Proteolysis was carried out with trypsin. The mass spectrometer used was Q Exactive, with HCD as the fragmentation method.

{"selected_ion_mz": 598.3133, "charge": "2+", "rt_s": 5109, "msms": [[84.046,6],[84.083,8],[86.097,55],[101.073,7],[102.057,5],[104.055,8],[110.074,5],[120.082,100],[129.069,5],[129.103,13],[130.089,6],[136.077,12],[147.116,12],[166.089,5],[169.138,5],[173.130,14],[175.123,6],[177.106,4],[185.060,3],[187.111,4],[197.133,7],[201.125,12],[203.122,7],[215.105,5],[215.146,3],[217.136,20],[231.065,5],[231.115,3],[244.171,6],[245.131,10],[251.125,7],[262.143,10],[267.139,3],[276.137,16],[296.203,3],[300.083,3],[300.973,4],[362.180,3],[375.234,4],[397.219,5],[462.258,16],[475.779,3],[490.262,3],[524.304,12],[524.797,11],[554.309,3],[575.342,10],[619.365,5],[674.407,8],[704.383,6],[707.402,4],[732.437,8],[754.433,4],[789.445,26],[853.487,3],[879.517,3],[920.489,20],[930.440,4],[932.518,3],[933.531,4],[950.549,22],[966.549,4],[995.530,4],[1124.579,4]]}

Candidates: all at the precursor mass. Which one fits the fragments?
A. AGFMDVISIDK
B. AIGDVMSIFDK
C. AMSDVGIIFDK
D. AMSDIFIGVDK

The answer is A. b and y ions matched: 9 for A, 3 for B, 3 for C and 3 for D.

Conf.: almost certain
Ion assignments: 84.08 is immonium K-NH3 | 86.10 is immonium L/I | 101.07 is a(2) | 104.06 is immonium M | 120.08 is immonium F | 129.07 is b(2) | 129.10 is y(1)-H2O | 130.09 is y(1)-NH3 | 147.12 is y(1) | 173.13 is int(IS-CO) | 187.11 is int(DV-CO) | 201.13 is int(IS) | 215.11 is int(DV) | 262.14 is y(2) | 276.14 is b(3) | 375.23 is y(3) | 462.26 is y(4) | 575.34 is y(5) | 674.41 is y(6) | 789.45 is y(7) | 920.49 is y(8) | 1124.58 is y(10)